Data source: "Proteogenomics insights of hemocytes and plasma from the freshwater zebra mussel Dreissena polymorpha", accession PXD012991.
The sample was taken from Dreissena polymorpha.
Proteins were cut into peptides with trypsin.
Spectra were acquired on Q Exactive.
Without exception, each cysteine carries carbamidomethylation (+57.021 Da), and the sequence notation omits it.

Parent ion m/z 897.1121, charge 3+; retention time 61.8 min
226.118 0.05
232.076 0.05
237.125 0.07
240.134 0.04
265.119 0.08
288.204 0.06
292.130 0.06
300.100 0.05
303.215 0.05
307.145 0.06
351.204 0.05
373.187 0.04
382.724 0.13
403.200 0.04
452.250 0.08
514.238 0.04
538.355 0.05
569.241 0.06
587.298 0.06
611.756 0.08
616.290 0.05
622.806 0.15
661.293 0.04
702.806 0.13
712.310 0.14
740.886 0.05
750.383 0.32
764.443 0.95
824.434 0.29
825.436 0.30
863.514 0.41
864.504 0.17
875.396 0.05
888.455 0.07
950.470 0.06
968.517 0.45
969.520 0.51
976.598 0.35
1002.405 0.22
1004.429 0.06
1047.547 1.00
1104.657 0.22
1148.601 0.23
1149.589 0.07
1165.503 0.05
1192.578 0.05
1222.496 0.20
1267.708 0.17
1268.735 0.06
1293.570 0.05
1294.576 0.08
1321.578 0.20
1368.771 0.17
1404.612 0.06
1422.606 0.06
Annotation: 288.204 -> y2 +IR, 538.355 -> y4 +HI, 764.443 -> y6 +PE, 382.724 -> y6^2+, 863.514 -> y7 +V, 976.598 -> y8 +I, 1104.657 -> y9 +Q, 1267.708 -> y10 +Y, 1368.771 -> y11 +T, 232.076 -> b2 +AC, 616.290 -> b5 +LDR, 1002.405 -> b8 +CPE, 1222.496 -> b10 +YG, 611.756 -> b10^2+, 1321.578 -> b11 +V, 661.293 -> b11^2+, 1422.606 -> b12 +T, 1404.612 -> b12-H2O, 702.806 -> b12-H2O^2+, 1192.578 -> b20-H2O^2+, 1293.570 -> a11, 237.125 -> internal-TY-CO, 265.119 -> internal-TY, 292.130 -> internal-YQ, 1294.576 -> a11 isotope
Match: ACLDRCPEYGVTYQIVPEHIIR
Conf.: confident
PTMs: only the fixed ones
Monoisotopic mass: 2688.3152 Da
Mass error: -0.3 ppm
Share of listed intensity explained: 46%
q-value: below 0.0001
Measured neutral mass: 2688.314 Da
Order taken from the database: A1-C2, L3-R5, C6-E8, Y9-G10, P17-E18, H19-I20, I21-R22